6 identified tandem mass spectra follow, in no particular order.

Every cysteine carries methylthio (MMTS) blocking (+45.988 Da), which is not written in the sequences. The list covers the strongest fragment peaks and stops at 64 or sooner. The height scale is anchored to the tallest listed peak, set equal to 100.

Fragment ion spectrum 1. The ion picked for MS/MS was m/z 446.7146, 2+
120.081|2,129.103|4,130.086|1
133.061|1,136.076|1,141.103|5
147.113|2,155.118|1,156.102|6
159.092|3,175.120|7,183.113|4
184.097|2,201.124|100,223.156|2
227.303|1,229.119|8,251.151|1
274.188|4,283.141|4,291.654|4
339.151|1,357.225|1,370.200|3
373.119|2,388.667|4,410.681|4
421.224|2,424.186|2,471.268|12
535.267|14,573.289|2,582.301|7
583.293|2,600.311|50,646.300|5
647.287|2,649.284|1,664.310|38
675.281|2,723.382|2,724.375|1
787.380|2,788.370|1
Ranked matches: {"DIENM(ox)VR": "99%"}
Molecular formula: C35H61N11O14S; Precursor error: +2.9 ppm; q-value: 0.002; Measured neutral mass: 891.415 Da; Order not fixed by the main ion series: D1-I2
Explained peaks: 201.124 a2, 600.311 y5-CH4SO, 664.310 y5, 535.267 y4, 471.268 y4-CH4SO, 229.119 b2, 175.120 y1, 646.300 y5-H2O, 274.188 y2, 647.287 y5-NH3, 421.224 y3, 357.225 y3-CH4SO

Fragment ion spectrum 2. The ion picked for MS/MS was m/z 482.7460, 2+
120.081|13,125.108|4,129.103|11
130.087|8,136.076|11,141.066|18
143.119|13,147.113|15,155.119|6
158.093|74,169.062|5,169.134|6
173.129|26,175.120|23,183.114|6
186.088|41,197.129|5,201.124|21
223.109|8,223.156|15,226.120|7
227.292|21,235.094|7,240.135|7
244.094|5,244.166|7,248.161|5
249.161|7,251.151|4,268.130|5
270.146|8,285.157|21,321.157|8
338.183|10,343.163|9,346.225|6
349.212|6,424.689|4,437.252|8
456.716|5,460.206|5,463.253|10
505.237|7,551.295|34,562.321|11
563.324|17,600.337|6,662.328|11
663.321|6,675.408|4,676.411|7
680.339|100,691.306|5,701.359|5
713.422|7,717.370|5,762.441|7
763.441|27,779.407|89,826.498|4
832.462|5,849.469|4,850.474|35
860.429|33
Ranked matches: {"NAVENVYR": "99%"}
Molecular formula: C41H65N13O14; Precursor error: +0.1 ppm; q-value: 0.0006; Measured neutral mass: 963.477 Da; Order not fixed by the main ion series: N1-A2
Explained peaks: 680.339 y5, 779.407 y6, 158.093 a2, 186.088 b2, 551.295 y4, 175.120 y1, 285.157 b3, 662.328 y5-H2O, 136.076 Y immonium, 338.183 y2, 343.163 int. VEN, 437.252 y3, 321.157 y2-NH3, 169.062 b2-NH3, 244.094 int. EN, 268.130 b3-NH3

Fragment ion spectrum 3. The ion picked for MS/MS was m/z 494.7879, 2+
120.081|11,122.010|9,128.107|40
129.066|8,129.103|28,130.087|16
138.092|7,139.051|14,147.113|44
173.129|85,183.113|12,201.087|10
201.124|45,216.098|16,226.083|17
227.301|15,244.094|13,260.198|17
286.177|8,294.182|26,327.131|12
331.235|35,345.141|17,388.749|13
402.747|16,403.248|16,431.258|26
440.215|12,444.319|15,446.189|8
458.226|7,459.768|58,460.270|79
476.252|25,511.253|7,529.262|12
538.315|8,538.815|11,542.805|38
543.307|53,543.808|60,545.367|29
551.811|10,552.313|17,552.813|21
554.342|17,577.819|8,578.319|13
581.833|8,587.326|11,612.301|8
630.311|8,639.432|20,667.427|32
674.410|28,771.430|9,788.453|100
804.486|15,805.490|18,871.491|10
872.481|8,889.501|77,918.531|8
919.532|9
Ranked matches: {"VTNETIALK": "99%"}
Molecular formula: C43H77N11O15; Precursor error: +1.2 ppm; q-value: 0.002; Measured neutral mass: 987.561 Da; Order not fixed by the main ion series: none
Explained peaks: 788.453 y7, 173.129 a2, 889.501 y8, 201.124 b2, 147.113 y1, 331.235 y3, 545.367 y5, 674.410 y6, 129.103 y1-H2O, 345.141 int. TNE, 260.198 y2, 130.087 y1-NH3, 444.319 y4, 327.131 int. TNE-H2O, 183.113 b2-H2O, 871.491 y8-H2O, 771.430 y7-NH3, 872.481 y8-NH3, 446.189 int. TNET, 286.177 int. TIA, 458.226 int. NETI

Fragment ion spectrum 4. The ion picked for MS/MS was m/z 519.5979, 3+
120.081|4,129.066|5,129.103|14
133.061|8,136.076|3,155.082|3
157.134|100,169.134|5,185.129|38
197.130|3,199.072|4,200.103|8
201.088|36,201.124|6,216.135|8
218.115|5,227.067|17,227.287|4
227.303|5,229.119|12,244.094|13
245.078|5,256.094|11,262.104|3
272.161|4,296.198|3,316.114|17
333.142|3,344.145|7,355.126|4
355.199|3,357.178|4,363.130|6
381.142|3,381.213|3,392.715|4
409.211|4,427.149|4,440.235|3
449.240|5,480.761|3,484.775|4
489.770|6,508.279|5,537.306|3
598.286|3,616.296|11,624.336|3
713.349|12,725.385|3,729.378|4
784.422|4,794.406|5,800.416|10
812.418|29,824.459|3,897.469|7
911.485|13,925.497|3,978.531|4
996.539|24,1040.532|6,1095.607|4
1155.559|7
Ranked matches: {"ALSTSKPDPVVEDQA": "99%"}
Molecular formula: C66H109N17O26; Precursor error: -0.7 ppm; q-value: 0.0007; Measured neutral mass: 1555.772 Da; Order not fixed by the main ion series: A1-L2, T4-D8, Q14-A15
Explained peaks: 157.134 a2, 185.129 b2, 201.088 y2-NH3, 996.539 b10, 227.067 int. ED-H2O, 316.114 y3-NH3, 244.094 int. DQ, 229.119 int. VE, 800.416 b8, 216.135 int. SK, 200.103 y2-H2O, 344.145 int. VED, 897.469 b9, 489.770 b10-H2O++, 201.124 int. LS, 218.115 y2, 508.279 int. PDPVV, 449.240 b9++, 245.078 int. ED, 169.134 int. PV-CO, 409.211 int. PDPV, 978.531 b10-H2O, 272.161 b3, 1095.607 b11, 296.198 int. PVV, 355.199 b4-H2O, 440.235 b9-H2O++, 333.142 y3, 197.130 int. PV

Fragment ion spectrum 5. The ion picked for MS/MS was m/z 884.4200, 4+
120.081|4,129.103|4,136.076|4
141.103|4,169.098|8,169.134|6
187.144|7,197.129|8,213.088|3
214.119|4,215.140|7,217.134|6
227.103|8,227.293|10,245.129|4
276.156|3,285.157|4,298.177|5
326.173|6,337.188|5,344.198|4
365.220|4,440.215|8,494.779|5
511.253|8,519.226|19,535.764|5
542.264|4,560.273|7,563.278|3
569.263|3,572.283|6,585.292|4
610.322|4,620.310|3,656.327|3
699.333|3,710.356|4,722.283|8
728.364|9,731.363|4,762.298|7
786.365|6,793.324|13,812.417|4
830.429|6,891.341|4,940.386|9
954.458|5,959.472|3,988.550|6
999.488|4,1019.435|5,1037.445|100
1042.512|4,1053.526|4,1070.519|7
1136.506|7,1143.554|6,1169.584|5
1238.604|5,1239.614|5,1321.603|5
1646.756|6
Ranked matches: {"ITTEASAGVETTPAPVFSEPEVNAVPFASDEDEK": "90%"}
Molecular formula: C154H236N36O59; Precursor error: -1.8 ppm; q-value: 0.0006; Measured neutral mass: 3533.651 Da; Order not fixed by the main ion series: I1-T2, T3-G8, T11-E19, P20-V22, N23-A24, S29-D32, E33-K34
Explained peaks: 1037.445 y9, 519.226 y9++, 793.324 y7, 940.386 y8, 227.103 int. EP, 440.215 int. PEVN, 511.253 int. PEVNA, 197.129 b2-H2O, 169.098 int. PA, 722.283 y6, 1136.506 y10, 560.273 int. PVFSE, 215.140 b2, 187.144 a2, 1646.756 y15, 830.429 b9, 217.134 int. PF-CO, 326.173 int. PEV, 1143.554 b12-H2O, 298.177 b3-H2O, 1321.603 y12, 1019.435 y9-H2O, 141.103 int. PA-CO, 1042.512 b11-H2O, 285.157 int. VNA, 214.119 int. VN, 129.103 y1-H2O, 610.322 int. PEVNAV, 344.198 int. PVF, 812.417 b9-H2O, 731.363 b8, 365.220 int. PAPV, 585.292 b6-H2O, 120.081 F immonium, 245.129 int. PF, 656.327 b7-H2O, 959.472 b10, 276.156 y2

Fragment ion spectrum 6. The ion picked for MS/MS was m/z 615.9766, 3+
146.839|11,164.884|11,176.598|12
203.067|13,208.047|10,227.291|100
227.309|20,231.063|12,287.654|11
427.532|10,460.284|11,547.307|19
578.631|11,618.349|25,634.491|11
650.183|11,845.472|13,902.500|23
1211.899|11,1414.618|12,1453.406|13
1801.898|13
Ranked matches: {"DDGGSLQSAIGNLASIAEK": "90%"}
Molecular formula: C76H128N22O31; Precursor error: -2.0 ppm; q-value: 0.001; Measured neutral mass: 1844.908 Da; Order not fixed by the main ion series: G3-I10, N12-L13, I16-K19
Explained peaks: 618.349 y6, 902.500 y9, 547.307 y5, 203.067 a2, 845.472 y8, 231.063 b2, 460.284 y4

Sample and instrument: The biological source of the sample is Arabidopsis thaliana. Sample details: strain: Col-0; material: seedlings, 7-day-old; extract: streptavidin pull-down of biotinylated proteins, on-bead trypsin digest. Cleaved with trypsin. Instrument and fragmentation method: Orbitrap Exploris 480, HCD.